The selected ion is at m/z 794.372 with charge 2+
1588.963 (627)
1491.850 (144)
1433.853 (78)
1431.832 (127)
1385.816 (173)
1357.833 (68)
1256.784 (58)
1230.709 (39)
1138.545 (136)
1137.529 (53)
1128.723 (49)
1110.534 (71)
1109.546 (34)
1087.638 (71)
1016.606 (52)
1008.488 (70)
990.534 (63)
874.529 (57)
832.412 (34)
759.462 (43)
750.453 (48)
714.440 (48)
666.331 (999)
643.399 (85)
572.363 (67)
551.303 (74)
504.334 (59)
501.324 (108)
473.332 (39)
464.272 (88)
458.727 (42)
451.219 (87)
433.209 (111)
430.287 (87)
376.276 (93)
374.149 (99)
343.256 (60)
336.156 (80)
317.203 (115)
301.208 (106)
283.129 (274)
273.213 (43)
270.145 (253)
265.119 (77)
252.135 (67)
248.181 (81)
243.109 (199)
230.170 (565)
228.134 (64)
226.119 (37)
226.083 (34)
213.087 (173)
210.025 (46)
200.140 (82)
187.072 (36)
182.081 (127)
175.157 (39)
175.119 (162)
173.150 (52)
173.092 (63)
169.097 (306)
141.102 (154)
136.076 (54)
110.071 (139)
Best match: (tmt)-AYSDPSTGEPATY (confidence 0.99)
Modified residues: a TMT 6/10/11-plex tag on the N-terminus; Monoisotopic mass: 1586.7303 Da; Share of listed intensity explained: 41%; Bond coverage: 8 of 12; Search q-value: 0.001; Protein: Plectin (PLEC, Q15149); Position in protein: 3317-3329; Protein's organism: Homo sapiens; Precursor neutral mass: 1586.729 Da; Stretches of unproven order: P5-G8, P10-A11
Fragment assignments:
1588.963 (627) ?
1491.850 (144) ?
1433.853 (78) ?
1431.832 (127) ?
1385.816 (173) ?
1357.833 (68) ?
1256.784 (58) ?
1230.709 (39) ?
1138.545 (136) ?
1137.529 (53) b9
1128.723 (49) ?
1110.534 (71) ?
1109.546 (34) ?
1087.638 (71) ?
1016.606 (52) ?
1008.488 (70) b8
990.534 (63) ?
874.529 (57) ?
832.412 (34) b6-H2O
759.462 (43) ?
750.453 (48) ?
714.440 (48) ?
666.331 (999) b4
643.399 (85) ?
572.363 (67) ?
551.303 (74) b3
504.334 (59) ?
501.324 (108) ?
473.332 (39) ?
464.272 (88) b2
458.727 (42) ?
451.219 (87) y4
433.209 (111) y4-H2O
430.287 (87) ?
376.276 (93) ?
374.149 (99) ?
343.256 (60) ?
336.156 (80) y3-H2O
317.203 (115) ?
301.208 (106) b1
283.129 (274) y2
273.213 (43) a1
270.145 (253) int(PAT)
265.119 (77) y2-H2O
252.135 (67) int(PAT-H2O)
248.181 (81) ?
243.109 (199) ?
230.170 (565) cleaved tag
228.134 (64) ?
226.119 (37) ?
226.083 (34) ?
213.087 (173) ?
210.025 (46) ?
200.140 (82) ?
187.072 (36) ?
182.081 (127) y1
175.157 (39) ?
175.119 (162) ?
173.150 (52) ?
173.092 (63) ?
169.097 (306) ?
141.102 (154) ?
136.076 (54) Imm-Y
110.071 (139) ?

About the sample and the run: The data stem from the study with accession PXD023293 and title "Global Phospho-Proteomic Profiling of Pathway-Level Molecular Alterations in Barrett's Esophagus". Organism(s): Homo sapiens. Recorded for this sample: material: esophageal biopsy; multiplexed: Barrett's esophagus, paired adjacent normal and non-Barrett's control biopsies. Protein cleavage by trypsin. The peptides were measured on Q Exactive HF-X. Fragment m/z values are singly charged equivalents where a charge could be assigned, and as recorded otherwise.